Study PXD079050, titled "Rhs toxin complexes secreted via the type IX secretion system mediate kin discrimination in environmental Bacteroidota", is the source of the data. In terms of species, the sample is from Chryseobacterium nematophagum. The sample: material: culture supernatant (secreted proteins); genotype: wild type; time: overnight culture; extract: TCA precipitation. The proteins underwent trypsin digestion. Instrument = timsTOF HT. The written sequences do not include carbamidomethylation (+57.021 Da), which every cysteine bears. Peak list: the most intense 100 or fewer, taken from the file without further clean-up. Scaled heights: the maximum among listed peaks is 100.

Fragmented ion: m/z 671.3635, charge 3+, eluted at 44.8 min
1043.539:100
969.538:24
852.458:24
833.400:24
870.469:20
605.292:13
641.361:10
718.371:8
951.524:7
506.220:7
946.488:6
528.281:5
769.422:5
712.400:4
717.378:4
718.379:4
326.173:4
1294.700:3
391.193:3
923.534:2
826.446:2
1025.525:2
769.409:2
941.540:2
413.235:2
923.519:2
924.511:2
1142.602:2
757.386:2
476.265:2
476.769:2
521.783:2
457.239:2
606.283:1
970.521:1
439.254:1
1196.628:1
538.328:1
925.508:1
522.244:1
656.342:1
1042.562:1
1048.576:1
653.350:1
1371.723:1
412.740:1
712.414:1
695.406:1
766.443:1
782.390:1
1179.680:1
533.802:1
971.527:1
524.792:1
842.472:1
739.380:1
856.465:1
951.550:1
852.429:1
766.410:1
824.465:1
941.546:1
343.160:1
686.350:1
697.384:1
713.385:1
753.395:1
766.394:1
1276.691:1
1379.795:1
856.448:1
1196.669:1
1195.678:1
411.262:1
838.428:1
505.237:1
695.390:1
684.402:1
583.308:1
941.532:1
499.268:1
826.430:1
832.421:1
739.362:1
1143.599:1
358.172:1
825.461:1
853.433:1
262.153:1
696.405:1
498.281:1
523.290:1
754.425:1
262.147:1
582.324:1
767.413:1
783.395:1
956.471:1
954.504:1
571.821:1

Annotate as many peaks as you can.
1043.539: y(9), 969.538: b(11), 852.458: b(10)-H2O, 833.400: y(7), 870.469: b(10), 605.292: y(5), 641.361: b(7), 718.371: y(6), 951.524: b(11)-H2O, 506.220: y(4), 946.488: y(8), 528.281: b(6), 769.422: b(9), 712.400: b(8), 326.173: int. PLD, 1294.700: b(14), 391.193: y(3), 1025.525: y(9)-H2O, 769.409: y(15)-H2O++, 941.540: a(11), 1142.602: y(10), 476.265: b(11)-H2O++, 476.769: b(11)-H2O++ iso1, 457.239: b(5), 439.254: int. PLDI, 538.328: int. PLDIV, 1048.576: b(12)-H2O, 653.350: int. PLDIVN[Deamidated], 1371.723: y(13), 1179.680: b(13), 533.802: b(12)++, 524.792: b(12)-H2O++, 842.472: a(10), 343.160: int. GDVA, 1276.691: b(14)-H2O, 411.262: int. TVPL, 695.390: b(15)-H2O++, 684.402: a(8), 1143.599: y(10) iso1, 358.172: b(4), 262.153: y(2)

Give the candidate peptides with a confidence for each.
GKGDVAIAGTVPLDIVN[Deamidated]ESR 0.98

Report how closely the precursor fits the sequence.
The expected m/z is 671.3601, making the error +5.0 ppm.